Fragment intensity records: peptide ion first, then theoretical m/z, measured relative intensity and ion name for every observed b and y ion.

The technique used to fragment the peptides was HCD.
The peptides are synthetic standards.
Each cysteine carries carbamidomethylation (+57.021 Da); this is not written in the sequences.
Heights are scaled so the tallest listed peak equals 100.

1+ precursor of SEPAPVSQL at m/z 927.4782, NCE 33
Masse 217.082 Int. 9 b2 | Masse 260.160 Int. 7 y2 | Masse 314.135 Int. 12 b3 | Masse 347.193 Int. 25 y3 | Masse 385.172 Int. 8 b4 | Masse 446.261 Int. 2 y4 | Masse 482.225 Int. 5 b5 | Masse 543.314 Int. 100 y5 | Masse 581.293 Int. 4 b6 | Masse 614.351 Int. 6 y6 |
Masse 668.325 Int. 1 b7 | Masse 711.404 Int. 27 y7 | Masse 796.384 Int. 1 b8

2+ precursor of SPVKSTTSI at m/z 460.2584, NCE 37
Masse 132.102 Int. 100 y1 | Masse 185.092 Int. 58 b2 | Masse 219.134 Int. 82 y2 | Masse 284.160 Int. 34 b3 | Masse 320.182 Int. 10 y3 | Masse 412.255 Int. 20 b4 | Masse 499.287 Int. 22 b5 | Masse 600.335 Int. 15 b6 | Masse 636.356 Int. 24 y6 | Masse 701.383 Int. 18 b7 |
Masse 735.425 Int. 13 y7 | Masse 788.415 Int. 6 b8

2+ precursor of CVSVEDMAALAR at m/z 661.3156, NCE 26
Masse 175.119 Int. 3 y1 | Masse 246.156 Int. 4 y2 | Masse 260.106 Int. 36 b2 | Masse 347.138 Int. 14 b3 | Masse 359.240 Int. 3 y3 | Masse 430.277 Int. 5 y4 | Masse 446.207 Int. 2 b4 | Masse 501.314 Int. 6 y5 | Masse 575.249 Int. 2 b5 | Masse 632.355 Int. 8 y6 |
Masse 690.276 Int. 1 b6 | Masse 747.382 Int. 18 y7 | Masse 876.424 Int. 40 y8 | Masse 975.493 Int. 19 y9 | Masse 1062.525 Int. 100 y10 | Masse 1161.593 Int. 2 y11

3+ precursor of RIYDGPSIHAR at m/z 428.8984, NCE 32
Masse 175.119 Int. 35 y1 | Masse 192.111 Int. 27 y3(2+) | Masse 246.156 Int. 28 y2 | Masse 248.653 Int. 6 y4(2+) | Masse 270.192 Int. 10 b2 | Masse 274.645 Int. 2 b4(2+) | Masse 292.169 Int. 2 y5(2+) | Masse 303.156 Int. 2 b5(2+) | Masse 340.696 Int. 12 y6(2+) | Masse 351.682 Int. 2 b6(2+) |
Masse 369.206 Int. 9 y7(2+) | Masse 383.215 Int. 86 y3 | Masse 395.198 Int. 1 b7(2+) | Masse 426.720 Int. 1 y8(2+) | Masse 433.256 Int. 14 b3 | Masse 496.299 Int. 35 y4 | Masse 548.283 Int. 70 b4 | Masse 583.331 Int. 71 y5 | Masse 605.304 Int. 100 b5 | Masse 680.384 Int. 8 y6 |
Masse 737.405 Int. 4 y7 | Masse 789.389 Int. 22 b7 | Masse 852.432 Int. 2 y8 | Masse 902.473 Int. 5 b8 | Masse 1015.496 Int. 1 y9

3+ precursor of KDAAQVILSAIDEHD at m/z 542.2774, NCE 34
Masse 134.045 Int. 3 y1 | Masse 244.129 Int. 4 b2 | Masse 257.635 Int. 12 b5(2+) | Masse 271.104 Int. 62 y2 | Masse 307.169 Int. 12 b6(2+) | Masse 314.632 Int. 4 y5(2+) | Masse 315.166 Int. 3 b3 | Masse 350.151 Int. 1 y6(2+) | Masse 363.711 Int. 12 b7(2+) | Masse 393.667 Int. 2 y7(2+) |
Masse 400.146 Int. 24 y3 | Masse 420.253 Int. 2 b8(2+) | Masse 450.209 Int. 2 y8(2+) | Masse 463.769 Int. 2 b9(2+) | Masse 514.262 Int. 39 b5 | Masse 515.173 Int. 34 y4 | Masse 613.330 Int. 100 b6 | Masse 613.343 Int. 100 b12(2+) | Masse 628.257 Int. 28 y5 | Masse 699.294 Int. 19 y6 |
Masse 726.414 Int. 38 b7 | Masse 786.326 Int. 41 y7 | Masse 839.499 Int. 5 b8 | Masse 899.411 Int. 23 y8 | Masse 926.531 Int. 1 b9 | Masse 997.568 Int. 1 b10 | Masse 1012.495 Int. 2 y9

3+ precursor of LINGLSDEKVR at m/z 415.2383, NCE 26
Masse 175.119 Int. 31 y1 | Masse 227.175 Int. 21 b2 | Masse 274.187 Int. 8 y2 | Masse 367.196 Int. 17 y6(2+) | Masse 402.282 Int. 4 y3 | Masse 423.738 Int. 8 y7(2+) | Masse 452.248 Int. 28 y8(2+) | Masse 509.270 Int. 100 y9(2+) | Masse 531.325 Int. 17 y4 | Masse 565.812 Int. 43 y10(2+) |
Masse 646.352 Int. 18 y5 | Masse 733.384 Int. 79 y6 | Masse 846.468 Int. 12 y7 | Masse 903.489 Int. 7 y8

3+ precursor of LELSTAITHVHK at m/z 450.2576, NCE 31
Masse 147.113 Int. 28 y1 | Masse 243.134 Int. 100 b2 | Masse 284.172 Int. 31 y2 | Masse 311.177 Int. 6 y5(2+) | Masse 367.719 Int. 11 y6(2+) | Masse 383.240 Int. 11 y3 | Masse 403.238 Int. 14 y7(2+) | Masse 453.761 Int. 41 y8(2+) | Masse 497.277 Int. 65 y9(2+) | Masse 520.299 Int. 21 y4 |
Masse 553.819 Int. 58 y10(2+) | Masse 615.335 Int. 48 b6 | Masse 618.341 Int. 27 y11(2+) | Masse 621.347 Int. 55 y5 | Masse 728.419 Int. 3 b7 | Masse 734.431 Int. 41 y6 | Masse 805.468 Int. 34 y7 | Masse 906.516 Int. 26 y8 | Masse 993.548 Int. 26 y9

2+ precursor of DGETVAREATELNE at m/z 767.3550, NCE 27
Masse 148.060 Int. 14 y1 | Masse 173.056 Int. 7 b2 | Masse 262.103 Int. 88 y2 | Masse 302.098 Int. 22 b3 | Masse 375.187 Int. 28 y3 | Masse 403.146 Int. 15 b4 | Masse 429.701 Int. 2 b8(2+) | Masse 465.220 Int. 5 b9(2+) | Masse 502.214 Int. 8 b5 | Masse 504.230 Int. 6 y4 |
Masse 515.744 Int. 9 b10(2+) | Masse 573.251 Int. 3 b6 | Masse 580.265 Int. 22 b11(2+) | Masse 605.278 Int. 6 y5 | Masse 636.807 Int. 9 b12(2+) | Masse 676.315 Int. 5 y6 | Masse 693.828 Int. 6 b13(2+) | Masse 729.353 Int. 13 b7 | Masse 805.357 Int. 2 y7 | Masse 858.395 Int. 16 b8 |
Masse 929.432 Int. 46 b9 | Masse 961.458 Int. 8 y8 | Masse 1030.480 Int. 35 b10 | Masse 1032.496 Int. 26 y9 | Masse 1131.564 Int. 14 y10 | Masse 1159.523 Int. 100 b11 | Masse 1232.612 Int. 6 y11 | Masse 1272.607 Int. 58 b12 | Masse 1386.650 Int. 2 b13

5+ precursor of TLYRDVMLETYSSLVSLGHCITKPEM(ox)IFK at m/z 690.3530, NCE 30
Masse 147.113 Int. 25 y1 | Masse 204.136 Int. 8 y3(2+) | Masse 215.139 Int. 55 b2 | Masse 294.181 Int. 14 y2 | Masse 374.703 Int. 8 b6(2+) | Masse 440.223 Int. 14 b7(2+) | Masse 496.765 Int. 16 b8(2+) | Masse 559.621 Int. 18 y14(3+) | Masse 561.287 Int. 11 b9(2+) | Masse 592.644 Int. 18 y15(3+) |
Masse 611.810 Int. 18 b10(2+) | Masse 630.339 Int. 12 y16(3+) | Masse 659.350 Int. 49 y17(3+) | Masse 688.360 Int. 59 y18(3+) | Masse 710.360 Int. 20 y11(2+) | Masse 738.871 Int. 26 y12(2+) | Masse 742.715 Int. 24 y19(3+) | Masse 748.399 Int. 56 b6 | Masse 776.397 Int. 30 y20(3+) | Masse 780.396 Int. 26 y6 |
Masse 795.413 Int. 30 y13(2+) | Masse 813.740 Int. 13 b21(3+) | Masse 838.929 Int. 83 y14(2+) | Masse 879.439 Int. 100 b7 | Masse 888.463 Int. 72 y15(2+) | Masse 945.005 Int. 18 y16(2+) | Masse 988.521 Int. 31 y17(2+) | Masse 992.523 Int. 37 b8 | Masse 1032.037 Int. 35 y18(2+) | Masse 1121.566 Int. 27 b9

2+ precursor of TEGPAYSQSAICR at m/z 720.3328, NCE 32
Masse 175.119 Int. 8 y1 | Masse 231.098 Int. 18 b2 | Masse 288.119 Int. 10 b3 | Masse 335.150 Int. 14 y2 | Masse 385.172 Int. 1 b4 | Masse 448.234 Int. 11 y3 | Masse 456.209 Int. 6 b5 | Masse 492.732 Int. 2 y8(2+) | Masse 519.271 Int. 12 y4 | Masse 528.251 Int. 1 y9(2+) |
Masse 576.777 Int. 33 y10(2+) | Masse 605.288 Int. 30 y11(2+) | Masse 606.303 Int. 29 y5 | Masse 619.272 Int. 4 b6 | Masse 734.361 Int. 27 y6 | Masse 821.393 Int. 100 y7 | Masse 984.457 Int. 56 y8 | Masse 1055.494 Int. 20 y9 | Masse 1152.547 Int. 11 y10 | Masse 1209.568 Int. 28 y11